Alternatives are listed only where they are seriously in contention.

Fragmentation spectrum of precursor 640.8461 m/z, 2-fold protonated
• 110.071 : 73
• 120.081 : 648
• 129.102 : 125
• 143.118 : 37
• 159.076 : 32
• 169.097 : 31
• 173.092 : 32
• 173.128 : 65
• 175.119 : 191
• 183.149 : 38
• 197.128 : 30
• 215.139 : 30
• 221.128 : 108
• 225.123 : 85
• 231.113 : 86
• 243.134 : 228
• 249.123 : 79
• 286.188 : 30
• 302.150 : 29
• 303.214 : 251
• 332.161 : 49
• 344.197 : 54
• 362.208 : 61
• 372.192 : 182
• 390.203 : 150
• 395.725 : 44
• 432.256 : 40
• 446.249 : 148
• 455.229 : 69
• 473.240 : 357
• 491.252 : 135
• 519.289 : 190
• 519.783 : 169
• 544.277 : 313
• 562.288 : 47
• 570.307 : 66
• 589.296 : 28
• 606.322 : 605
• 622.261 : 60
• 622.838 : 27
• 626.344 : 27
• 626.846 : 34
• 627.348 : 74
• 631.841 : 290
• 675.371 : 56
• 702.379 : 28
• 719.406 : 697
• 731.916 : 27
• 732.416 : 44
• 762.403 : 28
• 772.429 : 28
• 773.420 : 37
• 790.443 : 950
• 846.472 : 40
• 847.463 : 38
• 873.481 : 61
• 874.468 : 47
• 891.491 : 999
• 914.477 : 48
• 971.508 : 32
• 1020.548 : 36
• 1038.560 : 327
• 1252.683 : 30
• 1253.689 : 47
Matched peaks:
175.12	y1
303.21	y2
432.26	y3
519.29	y4
606.32	y5
719.41	y6
790.44	y7
395.73	y7++
891.49	y8
446.25	y8++
1038.56	y9
519.78	y9++
570.31	y10++
243.13	b2
390.20	b3
491.25	b4
562.29	b5
675.37	b6
762.40	b7
286.19	y2-NH3
589.30	y5-NH3
702.38	y6-NH3
772.43	y7-H2O
773.42	y7-NH3
873.48	y8-H2O
874.47	y8-NH3
1020.55	y9-H2O
225.12	b2-H2O
372.19	b3-H2O
473.24	b4-H2O
544.28	b5-H2O
215.14	a2
362.21	a3
631.84	parent-H2O++
173.09	int. TA
221.13	int. TF-CO
231.11	int. TF-H2O
249.12	int. TF
120.08	immonium F
First choice: [Formyl]-ITFTALSSEKR
Conf.: probable, 90%
Also possible: -
Theoretical neutral mass: 1279.6772 Da | Cleavages seen: 10 of 10 | Taxon: Homo sapiens | Measured neutral mass: 1279.678 Da

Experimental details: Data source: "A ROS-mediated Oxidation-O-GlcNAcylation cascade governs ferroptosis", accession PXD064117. Organism: Homo sapiens. Conditions of this sample: material: immunoprecipitated FOXK2 protein; extract: FOXK2 immunoprecipitation, S-Trap digest. Proteins were proteolysed with trypsin. Setup: Orbitrap Fusion Lumos, HCD.